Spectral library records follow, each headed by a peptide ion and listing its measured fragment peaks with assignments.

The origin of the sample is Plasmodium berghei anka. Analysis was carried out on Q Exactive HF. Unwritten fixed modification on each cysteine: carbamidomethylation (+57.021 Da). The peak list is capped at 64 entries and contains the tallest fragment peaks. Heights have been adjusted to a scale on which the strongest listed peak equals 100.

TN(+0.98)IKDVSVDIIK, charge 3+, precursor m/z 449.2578
[
    120.081 (19%)
    129.102 (100%) <y1-H2O>
    130.086 (38%) <y1-NH3>
    147.112 (61%) <y1>
    157.097 (8%)
    159.113 (23%) <internal-VS-CO>
    160.078 (10%)
    175.119 (9%)
    187.107 (15%) <internal-VS>
    201.123 (30%) <internal-N(+0.98)I-CO>
    211.921 (9%)
    217.082 (13%) <b2>
    223.063 (9%)
    225.061 (9%)
    229.118 (19%) <internal-N(+0.98)I>
    242.185 (11%) <y2-H2O>
    260.196 (48%) <y2>
    269.113 (32%)
    302.134 (14%) <internal-DVS>
    322.185 (13%)
    328.186 (11%) <internal-VDI>
    361.025 (26%)
    363.023 (36%)
    371.195 (10%) <b7-H2O²⁺>
    373.282 (22%) <y3>
    407.262 (21%)
    415.219 (10%) <internal-SVDI>
    416.290 (12%)
    437.940 (10%)
    472.239 (12%) <internal-N(+0.98)IKD>
    488.307 (63%) <y4>
    508.800 (22%) <y9²⁺>
    543.312 (13%)
    552.239 (11%)
    556.278 (12%)
    587.378 (32%) <y5>
    622.860 (21%) <y11²⁺>
    665.314 (20%)
    674.404 (36%) <y6>
    759.393 (19%) <b7>
    773.478 (12%) <y7>
    888.498 (31%) <y8>
]
Est. probability: 0.99